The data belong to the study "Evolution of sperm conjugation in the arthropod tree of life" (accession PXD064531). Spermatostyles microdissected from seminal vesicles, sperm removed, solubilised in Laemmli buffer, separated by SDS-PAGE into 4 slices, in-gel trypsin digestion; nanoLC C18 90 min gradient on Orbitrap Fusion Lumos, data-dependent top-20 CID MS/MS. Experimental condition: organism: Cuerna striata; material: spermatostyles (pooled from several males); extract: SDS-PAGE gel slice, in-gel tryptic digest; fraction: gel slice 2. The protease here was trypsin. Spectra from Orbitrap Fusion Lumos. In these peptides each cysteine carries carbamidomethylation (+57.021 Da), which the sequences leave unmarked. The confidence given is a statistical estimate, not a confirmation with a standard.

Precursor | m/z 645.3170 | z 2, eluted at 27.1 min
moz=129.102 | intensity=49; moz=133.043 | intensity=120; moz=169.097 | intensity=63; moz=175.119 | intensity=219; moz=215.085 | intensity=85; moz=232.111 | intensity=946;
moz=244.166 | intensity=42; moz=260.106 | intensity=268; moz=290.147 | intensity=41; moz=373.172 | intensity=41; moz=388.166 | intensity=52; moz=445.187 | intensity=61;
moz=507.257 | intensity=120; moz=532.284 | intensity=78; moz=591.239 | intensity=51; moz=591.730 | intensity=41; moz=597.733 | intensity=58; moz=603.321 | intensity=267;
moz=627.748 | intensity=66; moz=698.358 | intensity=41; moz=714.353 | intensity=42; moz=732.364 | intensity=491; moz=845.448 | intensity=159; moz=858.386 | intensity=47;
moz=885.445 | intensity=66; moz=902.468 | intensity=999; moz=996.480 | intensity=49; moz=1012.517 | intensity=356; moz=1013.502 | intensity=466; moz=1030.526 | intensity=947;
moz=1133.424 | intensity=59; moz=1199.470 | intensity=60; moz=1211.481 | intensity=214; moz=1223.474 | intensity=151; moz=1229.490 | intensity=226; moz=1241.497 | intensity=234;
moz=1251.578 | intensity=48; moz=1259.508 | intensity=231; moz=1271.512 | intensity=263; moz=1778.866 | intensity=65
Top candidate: CVQGIEANKDR
Match probability: 99%
Alternative assignments: none in contention
Modifications: only the fixed ones; Chemical formula: C51H88N18O19S; Calculated monoisotopic mass: 1288.6194 Da; Precursor mass error: +0.0 ppm; Share of listed intensity explained: 72%; Bonds covered: 8 of 10; From protein: Fumarase C C-terminal domain-containing protein (g.31437, A0A1B6FWX4); Residues: 60-70; Specificity: one end was not made by the enzyme; Stretches of unproven order: C1-V2, N8-K9
Fragment matches: a1+ = 133.04, y1+ = 175.12, a2+ = 232.11, b2+ = 260.11, y2+ = 290.15, b3+ = 388.17, b4+ = 445.19, y9-NH3++ = 507.26, y4+ = 532.28, y5+ = 603.32, y6-H2O+ = 714.35, y6+ = 732.36, y7+ = 845.45, y8-NH3+ = 885.45, y8+ = 902.47, y9-H2O+ = 1012.52, y9-NH3+ = 1013.50, y9+ = 1030.53